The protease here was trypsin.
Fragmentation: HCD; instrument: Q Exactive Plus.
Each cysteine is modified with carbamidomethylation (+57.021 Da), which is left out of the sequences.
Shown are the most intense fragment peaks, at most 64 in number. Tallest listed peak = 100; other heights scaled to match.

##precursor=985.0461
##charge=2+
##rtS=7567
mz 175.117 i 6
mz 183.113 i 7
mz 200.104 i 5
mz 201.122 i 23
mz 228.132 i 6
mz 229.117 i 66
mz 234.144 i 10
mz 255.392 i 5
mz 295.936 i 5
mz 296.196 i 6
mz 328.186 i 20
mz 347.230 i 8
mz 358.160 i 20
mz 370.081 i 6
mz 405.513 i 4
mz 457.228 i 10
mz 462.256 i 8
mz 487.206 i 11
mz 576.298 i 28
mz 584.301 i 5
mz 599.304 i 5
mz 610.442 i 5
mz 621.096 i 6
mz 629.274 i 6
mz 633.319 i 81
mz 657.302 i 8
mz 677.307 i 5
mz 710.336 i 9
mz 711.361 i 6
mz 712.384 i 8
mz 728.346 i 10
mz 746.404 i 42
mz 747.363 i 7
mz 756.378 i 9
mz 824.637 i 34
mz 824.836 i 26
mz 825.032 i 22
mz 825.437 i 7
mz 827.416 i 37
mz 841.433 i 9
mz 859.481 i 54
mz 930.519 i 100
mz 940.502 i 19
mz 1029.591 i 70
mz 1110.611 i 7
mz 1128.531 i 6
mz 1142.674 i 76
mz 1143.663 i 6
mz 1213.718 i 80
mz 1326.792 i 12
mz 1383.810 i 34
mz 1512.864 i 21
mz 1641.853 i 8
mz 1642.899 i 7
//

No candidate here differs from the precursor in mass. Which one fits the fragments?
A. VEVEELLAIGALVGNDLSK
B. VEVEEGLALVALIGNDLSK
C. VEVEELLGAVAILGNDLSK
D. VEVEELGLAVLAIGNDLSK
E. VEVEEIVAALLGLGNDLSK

B; VEVEEGLALVALIGNDLSK. Count the b and y ions that match: 10 for A, 21 for B, 16 for C, 16 for D and 13 for E.

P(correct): 0.99
Assigned peaks: 930.519 (y9), 633.319 (y6), 1213.718 (y12), 1142.674 (y11), 1029.591 (y10), 229.117 (b2), 859.481 (y8), 746.404 (y7), 827.416 (b8), 1383.810 (y14), 576.298 (y5), 201.122 (a2), 1512.864 (y15), 358.160 (int(EVE)), 328.186 (b3), 940.502 (b9), 1326.792 (y13), 487.206 (int(EVEE)), 234.144 (y2), 457.228 (b4), 756.378 (b7), 347.230 (y3), 462.256 (y4), 1110.611 (b11)